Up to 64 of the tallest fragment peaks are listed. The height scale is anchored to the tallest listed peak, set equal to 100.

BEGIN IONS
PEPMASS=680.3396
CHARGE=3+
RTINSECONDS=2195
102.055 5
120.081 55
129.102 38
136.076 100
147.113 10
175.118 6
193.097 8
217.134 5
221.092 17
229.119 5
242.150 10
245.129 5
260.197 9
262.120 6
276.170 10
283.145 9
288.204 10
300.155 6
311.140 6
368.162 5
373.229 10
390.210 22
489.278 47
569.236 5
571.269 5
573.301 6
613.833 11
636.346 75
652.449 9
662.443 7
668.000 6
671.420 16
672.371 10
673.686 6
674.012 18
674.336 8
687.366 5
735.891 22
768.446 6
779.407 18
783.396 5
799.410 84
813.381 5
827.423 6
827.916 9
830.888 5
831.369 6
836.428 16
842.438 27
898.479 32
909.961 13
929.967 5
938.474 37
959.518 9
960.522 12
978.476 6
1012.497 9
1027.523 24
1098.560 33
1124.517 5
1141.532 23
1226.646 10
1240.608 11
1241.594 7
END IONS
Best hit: YGFNSPFKAEVYFVNTR [99%]
Mods: none
Theoretical neutral mass: 2037.9949 Da
Precursor error: +1.0 ppm
Intensity explained: 77%
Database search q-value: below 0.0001
Protein match: Virion core protein (Lumpy skin disease virus)-like protein (Celly_1134, F0RFL4)
Location: 89-105
Organism: Cellulophaga lytica
Order not fixed by the main ion series: none
Identified fragments:
- 102.055: E immonium
- 120.081: F immonium
- 136.076: Y immonium
- 175.118: y1
- 193.097: a2
- 217.134: internal-PF-CO
- 221.092: b2
- 229.119: internal-EV
- 245.129: internal-PF
- 262.120: internal-FN
- 276.170: y2
- 283.145: internal-YF-CO
- 300.155: internal-AEV
- 311.140: internal-YF
- 368.162: b3
- 390.210: y3
- 489.278: y4
- 569.236: b5
- 571.269: b10++
- 573.301: internal-PFKAE
- 613.833: y10++
- 636.346: y5
- 672.371: internal-PFKAEV
- 674.336: p-H2O+++
- 687.366: y11++
- 735.891: y12++
- 779.407: y13++
- 799.410: y6
- 827.423: y14-H2O++
- 827.916: y14-NH3++
- 836.428: y14++
- 898.479: y7
- 909.961: y15++
- 929.967: y16-NH3++
- 938.474: y16++
- 1012.497: b9
- 1027.523: y8
- 1098.560: y9
- 1141.532: b10
- 1226.646: y10
- 1240.608: b11

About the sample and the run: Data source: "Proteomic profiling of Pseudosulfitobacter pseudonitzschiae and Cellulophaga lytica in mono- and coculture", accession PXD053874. Species listed for the study: Cellulophaga lytica and Pseudosulfitobacter pseudonitzschiae. Sample conditions: material: cells from agar colonies; medium: RMAR agar (1.2% agar). Peptides were generated by digestion with trypsin. How were the spectra acquired? On Orbitrap Exploris 480, using HCD.